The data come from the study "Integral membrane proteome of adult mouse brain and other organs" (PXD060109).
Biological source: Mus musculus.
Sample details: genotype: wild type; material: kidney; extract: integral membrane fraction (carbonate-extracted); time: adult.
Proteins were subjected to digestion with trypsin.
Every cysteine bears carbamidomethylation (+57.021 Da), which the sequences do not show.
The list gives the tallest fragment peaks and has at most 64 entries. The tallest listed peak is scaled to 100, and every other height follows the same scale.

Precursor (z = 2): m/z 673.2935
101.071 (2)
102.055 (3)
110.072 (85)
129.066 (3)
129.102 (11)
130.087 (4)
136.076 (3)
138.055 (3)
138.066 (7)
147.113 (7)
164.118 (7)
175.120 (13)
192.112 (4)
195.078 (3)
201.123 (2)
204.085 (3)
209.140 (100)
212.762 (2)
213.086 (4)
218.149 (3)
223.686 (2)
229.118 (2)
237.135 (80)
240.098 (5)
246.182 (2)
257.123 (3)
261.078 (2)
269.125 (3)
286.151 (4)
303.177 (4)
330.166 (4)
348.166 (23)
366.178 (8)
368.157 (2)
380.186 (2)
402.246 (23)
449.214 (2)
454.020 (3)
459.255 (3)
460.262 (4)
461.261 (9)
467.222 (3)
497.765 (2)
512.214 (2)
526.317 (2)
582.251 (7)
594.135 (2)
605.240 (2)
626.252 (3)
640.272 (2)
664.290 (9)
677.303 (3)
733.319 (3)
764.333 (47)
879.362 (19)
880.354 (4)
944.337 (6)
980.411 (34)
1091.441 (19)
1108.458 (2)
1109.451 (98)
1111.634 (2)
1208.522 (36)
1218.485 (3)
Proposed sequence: HVETN(deam)SCDVQR
How sure: very high, 99%
Calculated mass: 1344.5728 Da | Error: -0.3 ppm | Explained intensity: 82% | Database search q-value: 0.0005 | Order not shown by the fragments: C7-D8
Marked peaks: 175.12 (y1+); 303.18 (y2+); 402.25 (y3+); 677.30 (y5+); 764.33 (y6+); 879.36 (y7+); 980.41 (y8+); 1109.45 (y9+); 1208.52 (y10+); 237.14 (b2+); 366.18 (b3+); 467.22 (b4+); 582.25 (b5+); 944.34 (b8+); 286.15 (y2-NH3+); 1091.44 (y9-H2O+); 348.17 (b3-H2O+); 449.21 (b4-H2O+); 209.14 (a2+); 664.29 (parent-H2O++); 201.12 (int(VE-CO)); 229.12 (int(VE)); 330.17 (int(VET)); 101.07 (immonium Q); 102.06 (immonium E); 110.07 (immonium H)